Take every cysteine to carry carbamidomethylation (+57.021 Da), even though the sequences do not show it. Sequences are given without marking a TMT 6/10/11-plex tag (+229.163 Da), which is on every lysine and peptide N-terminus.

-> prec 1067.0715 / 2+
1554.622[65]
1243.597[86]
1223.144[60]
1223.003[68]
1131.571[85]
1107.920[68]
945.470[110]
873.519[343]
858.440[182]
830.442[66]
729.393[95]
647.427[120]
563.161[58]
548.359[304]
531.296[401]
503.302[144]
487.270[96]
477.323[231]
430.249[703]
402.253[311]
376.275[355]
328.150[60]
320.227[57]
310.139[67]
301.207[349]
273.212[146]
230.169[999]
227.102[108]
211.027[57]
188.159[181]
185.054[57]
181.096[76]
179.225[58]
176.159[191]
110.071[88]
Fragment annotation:
mz,ion
376.275,y1+ +K
477.323,y2+ +T
548.359,y3+ +A
647.427,y4+ +V
873.519,y6+ +PE
301.207,b1+ +A
430.249,b2+ +E
531.296,b3+ +T
729.393,b5+ +PT
858.440,b6+ +E
945.470,b7+ +S
1131.571,b9+ +VS
273.212,a1+
402.253,a2+
503.302,a3+
830.442,a6+
227.102,internal EP
310.139,internal ETP-H2O
328.150,internal ETP
230.169,whole tag
Candidate: AETPTESVSEPEVATK, probability 99%
Modifications: only the fixed ones
Molecular formula: C86[13C]8H155N19[15N]2O34
Precursor error: +1.4 ppm
Intensity explained: 80%
Source protein: DNA ligase 1 (LIG1, P18858)
Position in protein: 193-208
Organism: Homo sapiens
Order not fixed by the main ion series: P4-T5, V8-S9, P11-E12

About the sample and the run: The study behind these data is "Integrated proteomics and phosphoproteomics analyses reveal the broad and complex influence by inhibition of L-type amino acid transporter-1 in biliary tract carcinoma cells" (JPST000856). This one is from Homo sapiens. Digestion of the proteins employed trypsin. The instrument was Q Exactive.